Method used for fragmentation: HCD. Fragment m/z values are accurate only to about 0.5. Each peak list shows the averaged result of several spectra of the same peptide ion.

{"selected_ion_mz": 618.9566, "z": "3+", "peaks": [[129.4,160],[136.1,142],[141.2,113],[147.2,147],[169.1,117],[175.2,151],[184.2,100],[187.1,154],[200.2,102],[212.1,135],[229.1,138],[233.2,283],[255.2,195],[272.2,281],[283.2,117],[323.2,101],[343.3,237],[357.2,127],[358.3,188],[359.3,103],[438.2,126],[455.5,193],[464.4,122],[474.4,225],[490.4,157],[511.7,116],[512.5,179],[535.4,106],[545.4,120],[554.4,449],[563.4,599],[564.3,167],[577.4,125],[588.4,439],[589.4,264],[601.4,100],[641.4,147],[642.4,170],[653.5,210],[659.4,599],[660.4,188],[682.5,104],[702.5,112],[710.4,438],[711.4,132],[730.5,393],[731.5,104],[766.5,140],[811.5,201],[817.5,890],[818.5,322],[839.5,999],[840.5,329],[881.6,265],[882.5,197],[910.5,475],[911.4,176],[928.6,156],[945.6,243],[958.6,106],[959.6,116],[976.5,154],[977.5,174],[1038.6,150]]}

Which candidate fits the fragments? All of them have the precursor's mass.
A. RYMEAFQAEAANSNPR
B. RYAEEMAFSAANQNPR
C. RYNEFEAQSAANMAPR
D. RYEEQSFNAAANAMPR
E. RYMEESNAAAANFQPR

Candidate C: RYNEFEAQSAANMAPR. Tally of matched b and y ions: 6 for A, 4 for B, 16 for C, 9 for D and 10 for E.

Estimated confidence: 99%
Assignments: 839.5: b6, 817.5: y8, 563.4: b4 or b9^2, 659.4: y6, 910.5: b7, 554.4: b9-H2O^2, 588.4: y5, 710.4: b5, 730.5: y7, 840.5: b6 13C, 818.5: y8 13C, 272.2: y2, 945.6: y9, 343.3: y3, 474.4: y4, 811.5: a6, 255.2: y2-NH3, 660.4: y6 13C, 911.4: b7 13C, 642.4: y6-NH3, 175.2: y1, 1038.6: b8, 641.4: y6-H2O, 136.1: immonium Y, 545.4: b4-H2O, 535.4: a4, 731.5: y7 13C, 682.5: a5 or b12-H2O^2